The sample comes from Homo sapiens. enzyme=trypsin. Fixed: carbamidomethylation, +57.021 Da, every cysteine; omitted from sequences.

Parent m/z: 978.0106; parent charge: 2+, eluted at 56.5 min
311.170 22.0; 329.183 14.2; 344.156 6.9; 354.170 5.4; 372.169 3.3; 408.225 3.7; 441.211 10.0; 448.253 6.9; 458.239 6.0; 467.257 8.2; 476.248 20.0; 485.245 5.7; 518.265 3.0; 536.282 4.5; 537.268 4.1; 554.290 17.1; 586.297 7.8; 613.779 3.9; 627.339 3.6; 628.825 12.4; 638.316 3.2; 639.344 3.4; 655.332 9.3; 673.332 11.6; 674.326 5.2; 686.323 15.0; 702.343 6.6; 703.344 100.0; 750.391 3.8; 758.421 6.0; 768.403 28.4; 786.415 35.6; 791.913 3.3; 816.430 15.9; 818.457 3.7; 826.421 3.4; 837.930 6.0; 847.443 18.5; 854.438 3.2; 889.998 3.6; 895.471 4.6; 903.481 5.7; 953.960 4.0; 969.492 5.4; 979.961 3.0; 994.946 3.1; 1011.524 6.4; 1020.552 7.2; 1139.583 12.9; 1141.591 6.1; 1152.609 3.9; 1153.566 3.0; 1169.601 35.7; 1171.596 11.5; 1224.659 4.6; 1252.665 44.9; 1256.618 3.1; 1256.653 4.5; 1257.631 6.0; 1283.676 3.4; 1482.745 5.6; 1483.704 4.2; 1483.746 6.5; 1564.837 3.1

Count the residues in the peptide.
A total of 17 residues.

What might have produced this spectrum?
FSHLTSLPQQLPSQQLM - 99%

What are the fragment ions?
344.156 -> SQQ internal; 372.169 -> b3; 441.211 -> PSQQ internal; 485.245 -> b4; 554.290 -> PSQQL internal; 586.297 -> b5; 673.332 -> b6; 686.323 -> y6-NH3; 703.344 -> y6; 758.421 -> a7; 768.403 -> b7-H2O; 786.415 -> b7; 816.430 -> y7; 837.930 -> b15-H2O^2; 895.471 -> y16-H2O^2; 903.481 -> b16^2; 969.492 -> p-NH3^2; 1011.524 -> b9; 1139.583 -> b10; 1169.601 -> y10; 1252.665 -> b11

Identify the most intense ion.
The ion observed at m/z 703.344 is y6. It represents the last 6 residues (PSQQLM), charge 1+.

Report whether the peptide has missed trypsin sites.
No missed sites.